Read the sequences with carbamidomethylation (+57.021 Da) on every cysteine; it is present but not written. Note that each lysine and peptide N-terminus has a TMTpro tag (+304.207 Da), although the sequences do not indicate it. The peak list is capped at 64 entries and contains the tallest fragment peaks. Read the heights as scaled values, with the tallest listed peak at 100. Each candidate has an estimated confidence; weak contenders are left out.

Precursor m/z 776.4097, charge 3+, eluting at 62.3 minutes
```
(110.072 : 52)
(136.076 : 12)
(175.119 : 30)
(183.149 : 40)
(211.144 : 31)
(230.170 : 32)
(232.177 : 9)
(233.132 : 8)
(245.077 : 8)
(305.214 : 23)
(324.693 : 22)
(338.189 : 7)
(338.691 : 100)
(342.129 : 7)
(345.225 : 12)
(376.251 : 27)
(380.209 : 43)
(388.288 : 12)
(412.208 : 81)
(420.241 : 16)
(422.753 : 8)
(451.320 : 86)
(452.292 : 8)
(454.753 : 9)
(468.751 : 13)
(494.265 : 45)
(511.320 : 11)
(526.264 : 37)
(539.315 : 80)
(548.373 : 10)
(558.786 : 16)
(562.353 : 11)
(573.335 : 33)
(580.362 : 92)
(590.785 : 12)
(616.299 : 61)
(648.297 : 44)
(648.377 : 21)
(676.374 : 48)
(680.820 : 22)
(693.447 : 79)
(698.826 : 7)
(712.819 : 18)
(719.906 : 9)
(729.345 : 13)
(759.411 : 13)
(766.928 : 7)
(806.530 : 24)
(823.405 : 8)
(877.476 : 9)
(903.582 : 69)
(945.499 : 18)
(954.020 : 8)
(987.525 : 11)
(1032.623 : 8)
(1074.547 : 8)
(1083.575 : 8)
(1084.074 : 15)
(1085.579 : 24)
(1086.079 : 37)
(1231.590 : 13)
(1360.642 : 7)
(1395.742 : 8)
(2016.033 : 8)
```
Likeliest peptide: AYHM[Oxidation]IDEDEPLLEK
Certainty: 99%
Formula: C91[13C]14H165N19[15N]4O33S
Calculated monoisotopic mass: 2326.2012 Da
Mass error: +2.6 ppm
Backbone bonds with an ion: 13 of 13
Observed mass: 2326.207 Da
Stretches of unproven order: none
Assigned peaks: 110.07 (imm(H)); 136.08 (imm(Y)); 183.15 (int. PL-CO); 211.14 (int. PL); 245.08 (int. DE); 305.21 (tag ion); 338.69 (b3^2); 342.13 (int. DEP); 376.25 (b1); 412.21 (b4^2); 451.32 (y1); 452.29 (y5^2); 468.75 (b5^2); 511.32 (a2); 526.26 (b6^2); 539.32 (b2); 562.35 (y2-H2O); 580.36 (y2); 590.79 (b7^2); 648.30 (b8^2); 648.38 (a3); 676.37 (b3); 693.45 (y3); 712.82 (b9^2); 759.41 (b4-CH4SO); 806.53 (y4); 823.41 (b4); 903.58 (y5); 987.53 (b6-CH4SO); 1032.62 (y6); 1231.59 (b8-CH4SO); 1360.64 (b9-CH4SO)
Probable second peptide in the scan: DAKETVEGISDVEAVR (3+), giving 175.12 (y1); 345.23 (y3); 573.34 (y5); 945.50 (y9); 1074.55 (y10)

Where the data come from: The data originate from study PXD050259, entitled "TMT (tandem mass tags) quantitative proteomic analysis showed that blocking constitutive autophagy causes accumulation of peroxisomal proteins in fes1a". The material is from Arabidopsis thaliana. The peptides result from digestion with trypsin. Recorded with HCD fragmentation (instrument: Q Exactive HF).